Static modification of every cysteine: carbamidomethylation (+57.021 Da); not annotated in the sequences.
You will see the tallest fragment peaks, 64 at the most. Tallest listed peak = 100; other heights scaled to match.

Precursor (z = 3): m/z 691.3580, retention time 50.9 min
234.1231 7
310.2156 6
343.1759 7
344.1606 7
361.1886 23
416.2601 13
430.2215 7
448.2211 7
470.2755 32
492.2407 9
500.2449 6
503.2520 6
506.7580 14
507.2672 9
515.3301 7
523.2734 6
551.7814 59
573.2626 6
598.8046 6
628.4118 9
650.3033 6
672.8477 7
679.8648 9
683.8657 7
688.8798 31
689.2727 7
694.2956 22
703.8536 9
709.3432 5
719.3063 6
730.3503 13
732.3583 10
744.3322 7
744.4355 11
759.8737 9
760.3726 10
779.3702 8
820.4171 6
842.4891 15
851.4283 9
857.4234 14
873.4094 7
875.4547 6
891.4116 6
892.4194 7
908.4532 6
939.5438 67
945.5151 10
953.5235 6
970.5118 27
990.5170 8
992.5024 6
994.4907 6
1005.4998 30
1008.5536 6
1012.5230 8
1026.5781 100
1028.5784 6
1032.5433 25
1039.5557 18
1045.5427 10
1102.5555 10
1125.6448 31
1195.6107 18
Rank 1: IKELDEELPPGFEESLAR
How sure: 90%
Mods: none | Elemental formula: C92H146N22O32 | Calculated monoisotopic mass: 2071.0474 Da | Mass error: +2.3 ppm | Matched intensity: 19% | Cleavages seen: 6 of 17 | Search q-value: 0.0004 | Measured neutral mass: 2071.052 Da | Order not fixed by the main ion series: I1-E6, F12-R18
Identified fragments: 551.7814 y10(2+), 1005.4998 y9, 970.5118 b8, 857.4234 b7, 1102.5555 y10, 851.4283 y7, 672.8477 y12(2+), 503.2520 y9(2+), 891.4116 y8-NH3, 908.4532 y8

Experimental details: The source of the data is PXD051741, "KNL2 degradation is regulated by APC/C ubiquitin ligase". The sample under study is from Arabidopsis thaliana. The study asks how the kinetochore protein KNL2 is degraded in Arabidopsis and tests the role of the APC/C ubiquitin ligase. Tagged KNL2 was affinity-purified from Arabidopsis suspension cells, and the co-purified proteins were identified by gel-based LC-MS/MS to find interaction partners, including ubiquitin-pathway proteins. Recorded for this sample: extract: IgG bead affinity purification, in-gel tryptic digest. Proteins were subjected to digestion with trypsin. Acquisition was done on maXis.